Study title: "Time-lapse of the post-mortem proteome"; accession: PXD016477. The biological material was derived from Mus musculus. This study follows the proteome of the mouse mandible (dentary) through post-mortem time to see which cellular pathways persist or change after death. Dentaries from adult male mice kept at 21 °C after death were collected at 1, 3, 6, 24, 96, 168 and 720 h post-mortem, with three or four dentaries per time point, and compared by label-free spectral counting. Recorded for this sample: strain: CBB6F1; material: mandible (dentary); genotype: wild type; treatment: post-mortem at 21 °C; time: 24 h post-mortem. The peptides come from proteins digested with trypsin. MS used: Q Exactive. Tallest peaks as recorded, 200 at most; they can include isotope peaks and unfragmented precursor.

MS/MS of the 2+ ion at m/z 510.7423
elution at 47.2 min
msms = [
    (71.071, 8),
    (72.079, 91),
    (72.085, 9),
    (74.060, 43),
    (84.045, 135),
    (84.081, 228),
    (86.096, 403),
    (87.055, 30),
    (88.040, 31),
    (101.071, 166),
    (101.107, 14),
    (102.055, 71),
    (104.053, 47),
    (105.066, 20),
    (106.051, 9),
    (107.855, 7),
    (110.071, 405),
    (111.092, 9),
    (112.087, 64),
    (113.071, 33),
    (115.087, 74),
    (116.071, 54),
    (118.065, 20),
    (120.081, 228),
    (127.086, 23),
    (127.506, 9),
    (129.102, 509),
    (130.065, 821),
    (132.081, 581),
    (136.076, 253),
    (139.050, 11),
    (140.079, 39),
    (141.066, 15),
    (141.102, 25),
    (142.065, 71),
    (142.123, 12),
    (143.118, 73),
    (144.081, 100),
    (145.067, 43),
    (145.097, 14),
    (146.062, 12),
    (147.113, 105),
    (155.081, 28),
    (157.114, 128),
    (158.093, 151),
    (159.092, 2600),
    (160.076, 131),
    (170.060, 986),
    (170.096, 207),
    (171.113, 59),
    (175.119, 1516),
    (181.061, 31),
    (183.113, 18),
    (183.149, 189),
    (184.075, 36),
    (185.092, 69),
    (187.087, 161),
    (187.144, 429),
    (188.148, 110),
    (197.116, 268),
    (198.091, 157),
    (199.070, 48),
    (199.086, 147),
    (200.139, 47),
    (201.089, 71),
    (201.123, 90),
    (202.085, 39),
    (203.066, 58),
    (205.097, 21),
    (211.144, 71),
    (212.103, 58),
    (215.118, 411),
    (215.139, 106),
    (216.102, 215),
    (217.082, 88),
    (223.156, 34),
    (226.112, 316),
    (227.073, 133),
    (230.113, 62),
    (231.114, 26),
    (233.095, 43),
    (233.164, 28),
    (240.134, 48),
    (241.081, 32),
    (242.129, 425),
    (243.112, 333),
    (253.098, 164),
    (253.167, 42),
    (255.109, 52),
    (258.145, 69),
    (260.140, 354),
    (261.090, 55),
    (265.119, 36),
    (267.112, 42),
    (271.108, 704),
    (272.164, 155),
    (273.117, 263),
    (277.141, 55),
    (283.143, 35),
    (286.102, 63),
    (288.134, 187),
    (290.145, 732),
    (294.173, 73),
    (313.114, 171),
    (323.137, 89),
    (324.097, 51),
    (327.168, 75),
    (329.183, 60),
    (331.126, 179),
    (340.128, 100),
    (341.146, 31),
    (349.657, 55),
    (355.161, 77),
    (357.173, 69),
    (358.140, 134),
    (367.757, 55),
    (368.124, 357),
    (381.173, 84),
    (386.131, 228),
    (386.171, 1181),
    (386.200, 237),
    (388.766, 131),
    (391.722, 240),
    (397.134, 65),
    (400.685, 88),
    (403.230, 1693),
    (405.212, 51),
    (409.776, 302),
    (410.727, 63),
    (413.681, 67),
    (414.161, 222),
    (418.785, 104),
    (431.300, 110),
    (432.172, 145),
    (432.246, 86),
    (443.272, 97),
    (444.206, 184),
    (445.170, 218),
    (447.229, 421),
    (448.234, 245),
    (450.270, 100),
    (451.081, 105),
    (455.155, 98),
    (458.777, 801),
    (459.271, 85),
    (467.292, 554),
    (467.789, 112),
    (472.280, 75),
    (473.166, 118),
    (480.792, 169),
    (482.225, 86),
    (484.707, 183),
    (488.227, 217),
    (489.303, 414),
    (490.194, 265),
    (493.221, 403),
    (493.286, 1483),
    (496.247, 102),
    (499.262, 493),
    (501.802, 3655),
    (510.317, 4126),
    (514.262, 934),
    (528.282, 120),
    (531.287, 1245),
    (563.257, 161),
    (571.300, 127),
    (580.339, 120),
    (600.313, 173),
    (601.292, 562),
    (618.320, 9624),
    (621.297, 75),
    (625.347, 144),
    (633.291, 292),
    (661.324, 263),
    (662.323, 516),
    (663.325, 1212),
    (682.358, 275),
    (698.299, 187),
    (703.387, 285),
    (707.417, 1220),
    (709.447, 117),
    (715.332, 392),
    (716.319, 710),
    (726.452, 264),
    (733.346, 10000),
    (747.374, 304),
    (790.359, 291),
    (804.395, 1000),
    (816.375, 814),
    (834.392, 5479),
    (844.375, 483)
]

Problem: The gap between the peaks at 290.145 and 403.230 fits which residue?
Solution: The gap is 113.085, which matches leucine or isoleucine (L/I), residue mass 113.084.

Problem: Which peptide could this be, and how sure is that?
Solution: {"WTDSQLDR": 0.99}

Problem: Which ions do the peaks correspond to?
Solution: 175.119 y1 +R; 290.145 y2 +D; 403.230 y3 +L; 531.287 y4 +Q; 618.320 y5 +S; 733.346 y6 +D; 834.392 y7 +T; 288.134 b2 +WT; 490.194 b4 +DS; 158.093 y1-NH3; 273.117 y2-NH3; 386.200 y3-NH3; 514.262 y4-NH3; 600.313 y5-H2O; 601.292 y5-NH3; 715.332 y6-H2O; 716.319 y6-NH3; 816.375 y7-H2O; 260.140 a2; 199.070 TD-H2O internal; 203.066 DS internal; 217.082 TD internal; 313.114 DSQ-H2O internal; 329.183 SQL internal; 331.126 DSQ internal; 432.172 TDSQ internal; 444.206 DSQL internal; 74.060 immonium T; 84.045 immonium Q-NH3; 86.096 immonium L/I; 88.040 immonium D; 101.071 immonium Q; 112.087 immonium R-NH3; 159.092 immonium W

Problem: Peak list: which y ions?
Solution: y1, y2, y3, y4, y5, y6 and y7.

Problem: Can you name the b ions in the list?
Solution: b2 and b4.

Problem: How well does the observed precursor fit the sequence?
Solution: Computed m/z 510.7409, giving +2.8 ppm error.

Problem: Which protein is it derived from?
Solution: Nidogen-1 (Nid1, P10493), residues 1035 to 1042.